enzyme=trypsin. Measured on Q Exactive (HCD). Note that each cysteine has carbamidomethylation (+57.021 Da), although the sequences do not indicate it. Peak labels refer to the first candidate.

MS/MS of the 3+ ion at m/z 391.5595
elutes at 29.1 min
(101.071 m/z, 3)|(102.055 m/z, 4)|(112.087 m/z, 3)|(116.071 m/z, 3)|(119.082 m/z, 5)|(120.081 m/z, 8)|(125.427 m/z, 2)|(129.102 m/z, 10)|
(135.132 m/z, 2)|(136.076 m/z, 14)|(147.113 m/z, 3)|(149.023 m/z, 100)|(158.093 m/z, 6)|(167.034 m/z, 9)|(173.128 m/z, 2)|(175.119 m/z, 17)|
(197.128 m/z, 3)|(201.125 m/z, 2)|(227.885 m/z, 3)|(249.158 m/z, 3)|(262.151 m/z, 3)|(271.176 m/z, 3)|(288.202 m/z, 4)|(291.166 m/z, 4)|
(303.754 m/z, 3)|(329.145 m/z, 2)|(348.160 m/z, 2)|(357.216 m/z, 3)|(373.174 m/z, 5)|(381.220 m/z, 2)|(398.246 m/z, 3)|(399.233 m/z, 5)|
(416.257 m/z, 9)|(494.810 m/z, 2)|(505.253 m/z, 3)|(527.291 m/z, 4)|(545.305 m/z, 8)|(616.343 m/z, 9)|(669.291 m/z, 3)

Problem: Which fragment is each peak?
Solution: y1 +R 175.12, y2 +I 288.20, y3 +Q 416.26, y4 +E 545.31, y5 +A 616.34, b3 +IKD 357.22, y1-NH3 158.09, y2-NH3 271.18, y3-NH3 399.23, y4-H2O 527.29, AEQ internal 329.15, imm(Q) 101.07, imm(E) 102.06, imm(R-NH3) 112.09

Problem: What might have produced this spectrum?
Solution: IKDTVAEQIR
Certainty: almost certain